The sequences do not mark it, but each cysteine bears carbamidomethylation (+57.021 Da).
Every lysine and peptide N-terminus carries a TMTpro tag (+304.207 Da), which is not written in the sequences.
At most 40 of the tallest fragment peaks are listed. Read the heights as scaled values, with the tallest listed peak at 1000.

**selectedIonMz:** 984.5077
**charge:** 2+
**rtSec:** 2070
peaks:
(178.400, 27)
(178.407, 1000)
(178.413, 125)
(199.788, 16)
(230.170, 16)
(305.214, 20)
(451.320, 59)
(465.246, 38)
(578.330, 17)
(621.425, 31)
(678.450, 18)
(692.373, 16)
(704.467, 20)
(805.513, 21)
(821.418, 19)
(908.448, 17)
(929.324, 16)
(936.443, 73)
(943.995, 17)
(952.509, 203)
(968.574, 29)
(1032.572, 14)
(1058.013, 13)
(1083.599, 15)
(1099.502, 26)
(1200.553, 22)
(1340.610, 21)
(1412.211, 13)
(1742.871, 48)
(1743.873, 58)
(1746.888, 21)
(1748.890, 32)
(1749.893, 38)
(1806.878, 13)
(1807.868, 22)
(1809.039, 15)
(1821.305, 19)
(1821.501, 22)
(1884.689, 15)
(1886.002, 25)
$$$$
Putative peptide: CLNEDYTM[Oxidation]GLK
Posterior probability: 90%
Elemental formula: C72[13C]14H140N16[15N]4O27S2; Calculated monoisotopic mass: 1966.9989 Da; Precursor mass error: +1.0 ppm; Explained intensity: 29%; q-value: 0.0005; Residues whose order the peaks leave open: G9-L10
Identified fragments: {"451.32": "y1 +K", "621.43": "y3 +GL", "1032.57": "y6 +YTM[Oxidation]", "465.25": "b1 +C", "578.33": "b2 +L", "692.37": "b3 +N", "821.42": "b4 +E", "936.44": "b5 +D", "1099.50": "b6 +Y", "1200.55": "b7 +T", "704.47": "y4-CH4SO", "805.51": "y5-CH4SO", "968.57": "y6-CH4SO", "1083.60": "y7-CH4SO", "1340.61": "b9-CH4SO", "908.45": "a5", "952.51": "p-CH4SO 2+", "305.21": "whole tag"}

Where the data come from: The sample is from Homo sapiens. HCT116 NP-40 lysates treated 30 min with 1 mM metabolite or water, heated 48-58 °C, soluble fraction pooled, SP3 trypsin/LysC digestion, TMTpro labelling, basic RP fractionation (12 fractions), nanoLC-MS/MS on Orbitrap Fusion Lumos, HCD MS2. Sample details: strain: HCT116; material: cell lysate; extract: soluble fraction after 48-58 °C heat gradient; multiplexed treatments: water control, O-acetyl-ADP-ribose, ADP-ribose, nicotinamide, NAD, AMP (1 mM each). The digest was prepared with trypsin. Instrument: Orbitrap Fusion Lumos (fragmentation by HCD).